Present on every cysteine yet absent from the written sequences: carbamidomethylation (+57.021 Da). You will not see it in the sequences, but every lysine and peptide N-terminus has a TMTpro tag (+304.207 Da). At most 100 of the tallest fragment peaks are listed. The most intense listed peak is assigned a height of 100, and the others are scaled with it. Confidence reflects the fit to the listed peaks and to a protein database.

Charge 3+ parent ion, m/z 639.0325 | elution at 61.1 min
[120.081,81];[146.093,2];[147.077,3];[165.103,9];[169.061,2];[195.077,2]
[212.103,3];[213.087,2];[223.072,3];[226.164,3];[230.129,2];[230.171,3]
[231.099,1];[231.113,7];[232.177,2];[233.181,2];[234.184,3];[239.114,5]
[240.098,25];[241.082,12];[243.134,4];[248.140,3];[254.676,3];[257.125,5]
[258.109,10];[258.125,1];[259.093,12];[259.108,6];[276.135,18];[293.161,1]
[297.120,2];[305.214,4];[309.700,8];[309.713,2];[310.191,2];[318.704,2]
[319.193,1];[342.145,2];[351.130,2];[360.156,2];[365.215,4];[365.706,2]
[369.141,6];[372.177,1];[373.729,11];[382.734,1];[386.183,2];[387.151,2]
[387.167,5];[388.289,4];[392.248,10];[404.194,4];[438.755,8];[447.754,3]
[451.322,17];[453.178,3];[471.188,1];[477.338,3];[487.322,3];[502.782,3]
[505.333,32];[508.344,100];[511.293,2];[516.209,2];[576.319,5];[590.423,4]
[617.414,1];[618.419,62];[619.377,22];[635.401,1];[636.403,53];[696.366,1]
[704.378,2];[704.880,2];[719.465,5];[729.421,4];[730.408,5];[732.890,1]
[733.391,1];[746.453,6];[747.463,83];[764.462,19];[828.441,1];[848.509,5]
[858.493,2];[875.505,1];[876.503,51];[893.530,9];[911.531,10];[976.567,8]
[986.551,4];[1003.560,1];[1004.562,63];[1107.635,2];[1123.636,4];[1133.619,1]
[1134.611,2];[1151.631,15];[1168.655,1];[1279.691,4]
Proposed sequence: SLLEEQFQQGK (confidence 99%)
Mods: only the fixed ones | Formula: C73[13C]14H141N17[15N]4O26 | Precursor mass error: +2.6 ppm | Share of listed intensity explained: 83% | Cleavages seen: 10 of 10 | Source protein: Small ribosomal subunit protein eS8 (Rps8, P62242) | Residues: 160-170 | Observed mass: 1914.076 Da | Peptide ends: one end was not made by the enzyme | Residues the ladder does not order: none
Fragment assignments:
imm. F	120.081
y1++	226.164
int EE-CO	231.099
int EQ-H2O	240.098
int EE-H2O	241.082
int LE	243.134
int QF-CO	248.140
y2++	254.676
int QQ	257.125
int EQ	258.109
int EE	259.093
int QF	276.135
cleaved tag	305.214
y3-NH3++	310.191
y3++	318.704
int EEQ-H2O	369.141
int LEE	372.177
y4++	382.734
int EEQ	387.151
b1	392.248
int QFQ	404.194
y5-NH3++	447.754
y1	451.322
a2	477.338
b2-H2O	487.322
b2	505.333
y2	508.344
a3	590.423
b3	618.419
y3-NH3	619.377
y3	636.403
a4	719.465
y4-H2O	746.453
b4	747.463
y4	764.462
a5	848.509
b5-H2O	858.493
b5	876.503
y5	911.531
a6	976.567
b6-H2O	986.551
b6	1004.562
a7	1123.636
b7-H2O	1133.619
b7-NH3	1134.611
b7	1151.631
b8	1279.691

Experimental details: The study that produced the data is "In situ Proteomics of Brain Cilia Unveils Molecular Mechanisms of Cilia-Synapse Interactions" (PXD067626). The sample was prepared from Mus musculus. Sample conditions: extract: streptavidin-enriched biotinylated proteins; fraction: fraction 6. The enzyme used for digestion was trypsin. Which fragmentation method? HCD.